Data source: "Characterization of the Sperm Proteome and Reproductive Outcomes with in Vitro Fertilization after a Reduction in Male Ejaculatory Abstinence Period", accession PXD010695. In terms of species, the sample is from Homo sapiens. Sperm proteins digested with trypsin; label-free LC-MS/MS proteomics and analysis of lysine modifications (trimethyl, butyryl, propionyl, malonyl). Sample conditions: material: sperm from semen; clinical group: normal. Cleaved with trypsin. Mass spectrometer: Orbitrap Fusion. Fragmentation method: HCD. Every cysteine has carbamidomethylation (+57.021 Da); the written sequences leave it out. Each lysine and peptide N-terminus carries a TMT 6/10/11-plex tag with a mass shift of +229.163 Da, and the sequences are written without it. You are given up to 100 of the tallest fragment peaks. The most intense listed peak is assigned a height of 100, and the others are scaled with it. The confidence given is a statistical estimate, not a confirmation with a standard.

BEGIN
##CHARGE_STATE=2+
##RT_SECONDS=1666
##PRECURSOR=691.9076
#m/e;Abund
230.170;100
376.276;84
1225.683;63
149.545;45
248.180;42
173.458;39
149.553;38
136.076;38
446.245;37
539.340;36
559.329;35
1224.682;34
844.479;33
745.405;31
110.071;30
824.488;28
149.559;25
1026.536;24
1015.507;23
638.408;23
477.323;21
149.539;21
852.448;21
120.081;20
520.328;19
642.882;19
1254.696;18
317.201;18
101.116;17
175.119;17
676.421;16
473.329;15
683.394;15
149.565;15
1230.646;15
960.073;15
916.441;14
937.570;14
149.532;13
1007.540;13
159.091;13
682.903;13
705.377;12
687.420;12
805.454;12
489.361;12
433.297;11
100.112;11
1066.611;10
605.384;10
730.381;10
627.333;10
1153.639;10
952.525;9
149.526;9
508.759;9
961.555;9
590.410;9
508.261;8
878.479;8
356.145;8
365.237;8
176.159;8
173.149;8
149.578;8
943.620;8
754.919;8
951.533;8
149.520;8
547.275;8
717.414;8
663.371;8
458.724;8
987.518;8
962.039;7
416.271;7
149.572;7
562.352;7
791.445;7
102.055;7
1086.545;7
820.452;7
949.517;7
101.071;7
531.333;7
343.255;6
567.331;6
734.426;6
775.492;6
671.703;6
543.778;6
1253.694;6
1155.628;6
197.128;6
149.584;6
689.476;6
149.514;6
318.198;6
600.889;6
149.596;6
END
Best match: SELWVYK [99%]
Formula: C61[13C]8H105N11[15N]2O16
Precursor mass error: -0.4 ppm
Share of listed intensity explained: 34%
Bond coverage: 6 of 6
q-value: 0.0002
From protein: Inositol 1,4,5-trisphosphate-gated calcium channel ITPR1 (ITPR1, Q14643)
Position in protein: 1139-1145
Neutral mass: 1381.801 Da
Fragment annotation: whole tag (230.170) | y1 (376.276) | immonium Y (136.076) | b2 (446.245) | y2 (539.340) | b3 (559.329) | b5 (844.479) | b4 (745.405) | y4 (824.488) | y3 (638.408) | b1 (317.201) | prec-NH3^2 (683.394) | y5 (937.570) | b6 (1007.540) | immonium W (159.091) | prec-H2O^2 (682.903) | y6 (1066.611) | a4 (717.414) | immonium E (102.055) | a3 (531.333)